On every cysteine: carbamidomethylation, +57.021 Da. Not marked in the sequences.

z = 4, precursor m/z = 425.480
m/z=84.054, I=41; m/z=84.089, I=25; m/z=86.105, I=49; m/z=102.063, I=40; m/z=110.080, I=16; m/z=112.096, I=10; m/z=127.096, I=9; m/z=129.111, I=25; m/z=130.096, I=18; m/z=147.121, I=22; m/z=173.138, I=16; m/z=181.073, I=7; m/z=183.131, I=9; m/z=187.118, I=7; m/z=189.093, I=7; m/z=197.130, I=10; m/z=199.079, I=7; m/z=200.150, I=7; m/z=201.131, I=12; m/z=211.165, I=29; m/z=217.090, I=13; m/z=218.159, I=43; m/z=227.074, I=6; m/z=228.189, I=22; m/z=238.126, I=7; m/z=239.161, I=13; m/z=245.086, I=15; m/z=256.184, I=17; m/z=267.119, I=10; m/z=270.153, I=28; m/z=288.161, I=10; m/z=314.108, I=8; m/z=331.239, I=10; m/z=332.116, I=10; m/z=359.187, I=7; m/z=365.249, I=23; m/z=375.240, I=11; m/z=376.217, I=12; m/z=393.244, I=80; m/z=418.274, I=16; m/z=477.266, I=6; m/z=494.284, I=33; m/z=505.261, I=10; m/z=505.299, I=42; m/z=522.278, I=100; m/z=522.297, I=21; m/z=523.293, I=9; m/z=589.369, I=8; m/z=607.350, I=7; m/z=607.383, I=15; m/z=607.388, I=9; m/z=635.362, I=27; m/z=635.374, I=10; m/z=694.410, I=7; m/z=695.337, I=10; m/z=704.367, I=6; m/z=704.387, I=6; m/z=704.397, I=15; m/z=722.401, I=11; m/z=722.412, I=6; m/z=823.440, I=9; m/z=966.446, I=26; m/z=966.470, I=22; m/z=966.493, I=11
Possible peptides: {"RVHELSEDEVSSIAK": "99%"}
Chemical formula: C71H119N21O27
Theoretical neutral mass: 1697.8584 Da
Protein match: Small ribosomal subunit protein uS13 (rpsM, P56020)
Protein positions: 44-58
Organism: Helicobacter pylori
Neutral mass: 1697.891 Da
Fragment matches:
m/z=84.054, I=41 unassigned; m/z=84.089, I=25 unassigned; m/z=86.105, I=49 unassigned; m/z=102.063, I=40 unassigned; m/z=110.080, I=16 unassigned; m/z=112.096, I=10 unassigned; m/z=127.096, I=9 unassigned; m/z=129.111, I=25 a1; m/z=130.096, I=18 unassigned; m/z=147.121, I=22 unassigned; m/z=173.138, I=16 unassigned; m/z=181.073, I=7 unassigned; m/z=183.131, I=9 unassigned; m/z=187.118, I=7 unassigned; m/z=189.093, I=7 unassigned; m/z=197.130, I=10 unassigned; m/z=199.079, I=7 unassigned; m/z=200.150, I=7 unassigned; m/z=201.131, I=12 unassigned; m/z=211.165, I=29 unassigned; m/z=217.090, I=13 unassigned; m/z=218.159, I=43 unassigned; m/z=227.074, I=6 unassigned; m/z=228.189, I=22 unassigned; m/z=238.126, I=7 unassigned; m/z=239.161, I=13 unassigned; m/z=245.086, I=15 unassigned; m/z=256.184, I=17 unassigned; m/z=267.119, I=10 unassigned; m/z=270.153, I=28 unassigned; m/z=288.161, I=10 unassigned; m/z=314.108, I=8 unassigned; m/z=331.239, I=10 y3; m/z=332.116, I=10 unassigned; m/z=359.187, I=7 unassigned; m/z=365.249, I=23 a3; m/z=375.240, I=11 unassigned; m/z=376.217, I=12 b3-NH3; m/z=393.244, I=80 b3; m/z=418.274, I=16 y4; m/z=477.266, I=6 unassigned; m/z=494.284, I=33 a4; m/z=505.261, I=10 b4-NH3; m/z=505.299, I=42 y5; m/z=522.278, I=100 b4; m/z=522.297, I=21 unassigned; m/z=523.293, I=9 unassigned; m/z=589.369, I=8 unassigned; m/z=607.350, I=7 unassigned; m/z=607.383, I=15 unassigned; m/z=607.388, I=9 unassigned; m/z=635.362, I=27 b5; m/z=635.374, I=10 unassigned; m/z=694.410, I=7 unassigned; m/z=695.337, I=10 unassigned; m/z=704.367, I=6 unassigned; m/z=704.387, I=6 b6-H2O; m/z=704.397, I=15 unassigned; m/z=722.401, I=11 b6; m/z=722.412, I=6 unassigned; m/z=823.440, I=9 unassigned; m/z=966.446, I=26 unassigned; m/z=966.470, I=22 b8; m/z=966.493, I=11 unassigned

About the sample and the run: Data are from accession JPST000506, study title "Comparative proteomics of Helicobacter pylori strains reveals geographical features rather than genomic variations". Digestion enzyme: trypsin.